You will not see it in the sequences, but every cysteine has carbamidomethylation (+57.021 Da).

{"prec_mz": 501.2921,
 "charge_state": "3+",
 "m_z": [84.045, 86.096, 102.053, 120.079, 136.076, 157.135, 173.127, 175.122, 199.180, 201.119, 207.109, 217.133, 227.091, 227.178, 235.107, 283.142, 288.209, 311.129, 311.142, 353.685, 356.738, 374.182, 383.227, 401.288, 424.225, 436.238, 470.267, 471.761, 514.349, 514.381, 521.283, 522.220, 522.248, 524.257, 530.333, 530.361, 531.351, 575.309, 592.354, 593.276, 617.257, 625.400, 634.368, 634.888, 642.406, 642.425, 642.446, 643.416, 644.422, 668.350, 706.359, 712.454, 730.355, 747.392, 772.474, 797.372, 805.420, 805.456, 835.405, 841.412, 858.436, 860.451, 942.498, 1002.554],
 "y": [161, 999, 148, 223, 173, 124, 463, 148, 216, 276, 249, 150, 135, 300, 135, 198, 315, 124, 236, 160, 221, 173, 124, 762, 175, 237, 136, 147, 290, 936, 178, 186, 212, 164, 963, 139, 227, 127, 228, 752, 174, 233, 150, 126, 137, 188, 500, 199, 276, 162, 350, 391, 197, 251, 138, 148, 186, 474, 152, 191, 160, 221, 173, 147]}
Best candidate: ILQDYNLQILLR
Confidence in the match: 0.90
Modified residues: none | Chemical formula: C69H116N18O19 | Error: -7.9 ppm | Matched intensity: 31% | Cleavages seen: 8 of 11 | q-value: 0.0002 | Taxon: Homo sapiens | Residues whose order the peaks leave open: Y5-L7
Peak labels: y1+ +R (175.122), y2+ +L (288.209), y3+ +L (401.288), y4+ +I (514.381), y5+ +Q (642.425), y9+++ (383.227), b2+ +IL (227.178), b4+ +QD (470.267), b7+ +YNL (860.451), y5-NH3+ (625.400), b6-NH3+ (730.355), a2+ (199.180), immonium Q-NH3 (84.045), immonium L/I (86.096), immonium Y (136.076)

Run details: Sample: Homo sapiens. Digested with trypsin. The data come from TripleTOF 5600.